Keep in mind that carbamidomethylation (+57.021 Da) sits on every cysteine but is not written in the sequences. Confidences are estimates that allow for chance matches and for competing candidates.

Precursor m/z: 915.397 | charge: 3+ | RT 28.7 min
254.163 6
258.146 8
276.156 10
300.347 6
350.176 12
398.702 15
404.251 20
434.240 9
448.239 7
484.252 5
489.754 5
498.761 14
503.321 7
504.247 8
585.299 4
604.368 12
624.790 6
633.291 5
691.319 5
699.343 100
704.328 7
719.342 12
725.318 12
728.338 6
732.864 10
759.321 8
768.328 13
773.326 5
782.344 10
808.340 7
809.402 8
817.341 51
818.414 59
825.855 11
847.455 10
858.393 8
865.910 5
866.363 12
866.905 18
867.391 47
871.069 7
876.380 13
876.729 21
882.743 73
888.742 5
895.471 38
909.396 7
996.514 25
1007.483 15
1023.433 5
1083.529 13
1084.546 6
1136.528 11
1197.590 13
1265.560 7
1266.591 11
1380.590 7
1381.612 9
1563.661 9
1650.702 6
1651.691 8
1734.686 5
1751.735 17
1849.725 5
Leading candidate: RPTETNPVTSNS[Phospho]DEECNETVKEK (99%)
Elemental formula: C106H175N32O49PS | Monoisotopic mass: 2743.1644 Da | Share of listed intensity explained: 58% | Bond coverage: 17 of 22 | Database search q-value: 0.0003 | Protein match: Transcriptional regulator ATRX (ATRX, P46100) | Taxon: Homo sapiens | Order not shown by the fragments: R1-P2, T3-E4, S10-N11, N17-E18, E22-K23
Annotated peaks:
b2: 254.16
y2-H2O: 258.15
y2: 276.16
b6(2+): 350.18
b7(2+): 398.70
y3: 404.25
b8(2+): 448.24
b4: 484.25
b9-H2O(2+): 489.75
b9(2+): 498.76
y4: 503.32
y8(2+): 504.25
b5: 585.30
y5: 604.37
y10(2+): 633.29
b13-H3PO4(2+): 691.32
b6: 699.34
y12-H3PO4(2+): 725.32
y13-H3PO4(2+): 782.34
y14-H3PO4(2+): 825.86
y7: 847.46
y15-H3PO4(2+): 876.38
parent-H3PO4(3+): 882.74
b8: 895.47
parent-H2O(3+): 909.40
b9: 996.51
y8: 1007.48
y17(2+): 1023.43
y9: 1136.53
b11: 1197.59
y10: 1265.56
y11: 1380.59
y13-H3PO4: 1563.66
y14-H3PO4: 1650.70
y15-H3PO4: 1751.74
y15: 1849.73

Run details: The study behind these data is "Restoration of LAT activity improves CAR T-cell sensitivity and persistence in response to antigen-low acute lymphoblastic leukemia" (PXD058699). The origin of the sample is Homo sapiens. Proteolytic enzyme: trypsin. For these measurements the instrument was Q Exactive HF-X and fragmentation was done by HCD.